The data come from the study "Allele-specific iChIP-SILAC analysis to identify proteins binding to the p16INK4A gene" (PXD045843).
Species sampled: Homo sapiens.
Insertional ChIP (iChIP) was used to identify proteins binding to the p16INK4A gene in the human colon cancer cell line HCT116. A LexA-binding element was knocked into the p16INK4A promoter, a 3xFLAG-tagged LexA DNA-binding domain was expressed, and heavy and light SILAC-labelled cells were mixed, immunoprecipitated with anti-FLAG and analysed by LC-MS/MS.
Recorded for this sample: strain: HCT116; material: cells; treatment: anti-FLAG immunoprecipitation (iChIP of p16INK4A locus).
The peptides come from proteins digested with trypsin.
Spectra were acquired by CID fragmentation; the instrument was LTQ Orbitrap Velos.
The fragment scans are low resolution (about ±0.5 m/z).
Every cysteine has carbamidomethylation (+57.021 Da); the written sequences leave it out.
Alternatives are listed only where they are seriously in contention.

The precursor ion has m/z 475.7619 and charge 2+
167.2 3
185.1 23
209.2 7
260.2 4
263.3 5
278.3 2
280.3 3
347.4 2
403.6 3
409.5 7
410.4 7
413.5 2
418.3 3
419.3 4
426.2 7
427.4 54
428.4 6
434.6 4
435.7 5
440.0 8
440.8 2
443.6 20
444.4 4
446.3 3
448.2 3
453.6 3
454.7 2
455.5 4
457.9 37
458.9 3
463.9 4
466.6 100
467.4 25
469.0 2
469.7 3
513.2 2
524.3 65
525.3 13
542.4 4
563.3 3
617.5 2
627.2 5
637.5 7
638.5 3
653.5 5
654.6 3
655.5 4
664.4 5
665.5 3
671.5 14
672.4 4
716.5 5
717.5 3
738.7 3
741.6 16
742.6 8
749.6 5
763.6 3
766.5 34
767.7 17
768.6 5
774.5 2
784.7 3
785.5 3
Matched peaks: 167.2 (y1-H2O) | 185.1 (y1) | 278.3 (b2-H2O) | 280.3 (y2-H2O) | 427.4 (y3) | 428.4 (y3 isotope) | 466.6 (parent-H2O++) | 524.3 (b4) | 525.3 (b4 isotope) | 637.5 (y5-H2O) | 653.5 (b5) | 655.5 (y5) | 749.6 (b6-NH3) | 766.5 (b6) | 767.7 (b6 isotope)
Candidates:
1. R(+10)EVEELR(+10) | about even, 50%
2. R(+10)EVEEIR(+10) | about even, 50%
The sequence fits with Ile and with Leu.
Neutral mass: 949.509 Da